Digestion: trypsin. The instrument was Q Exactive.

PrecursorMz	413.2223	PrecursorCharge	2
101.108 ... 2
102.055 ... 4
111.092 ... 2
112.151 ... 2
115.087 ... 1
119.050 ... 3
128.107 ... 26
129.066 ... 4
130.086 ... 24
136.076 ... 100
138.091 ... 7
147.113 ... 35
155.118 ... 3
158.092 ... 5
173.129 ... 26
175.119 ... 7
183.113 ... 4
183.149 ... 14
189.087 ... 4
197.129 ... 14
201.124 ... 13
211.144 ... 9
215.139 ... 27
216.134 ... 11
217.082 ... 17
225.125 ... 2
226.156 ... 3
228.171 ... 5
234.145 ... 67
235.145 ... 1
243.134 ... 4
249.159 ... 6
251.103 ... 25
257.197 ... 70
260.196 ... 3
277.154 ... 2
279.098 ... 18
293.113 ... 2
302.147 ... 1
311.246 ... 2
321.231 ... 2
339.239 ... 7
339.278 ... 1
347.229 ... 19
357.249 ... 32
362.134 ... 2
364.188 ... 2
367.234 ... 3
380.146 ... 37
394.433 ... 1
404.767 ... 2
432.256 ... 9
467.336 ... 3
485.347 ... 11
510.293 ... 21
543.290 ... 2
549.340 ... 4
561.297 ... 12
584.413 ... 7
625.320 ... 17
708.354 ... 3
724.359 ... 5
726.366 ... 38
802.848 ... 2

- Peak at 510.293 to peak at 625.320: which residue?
  The spacing comes out at 115.027. That corresponds to aspartate (D), residue mass 115.027.

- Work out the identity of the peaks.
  {"101.11": "immonium K", "130.09": "y1-NH3", "136.08": "immonium Y", "147.11": "y1", "173.13": "a2", "183.11": "b2-H2O", "189.09": "internal TD-CO", "201.12": "b2", "216.13": "y2-H2O", "217.08": "internal TD", "234.15": "y2", "249.16": "internal YL-CO", "251.10": "internal DY-CO", "277.15": "internal YL", "279.10": "internal DY", "347.23": "y3", "362.13": "internal TDY-H2O", "364.19": "internal YLS", "380.15": "internal TDY", "510.29": "y4", "625.32": "y5", "708.35": "y6-H2O", "726.37": "y6"}

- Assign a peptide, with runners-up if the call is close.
  VTDYLSK (99%)

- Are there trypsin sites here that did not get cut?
  Missed cleavages: none.

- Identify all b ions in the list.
  b2.

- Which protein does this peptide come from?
  Aspartate ammonia-lyase (aspA, S6A927, Treponema pedis), residues 234 to 240.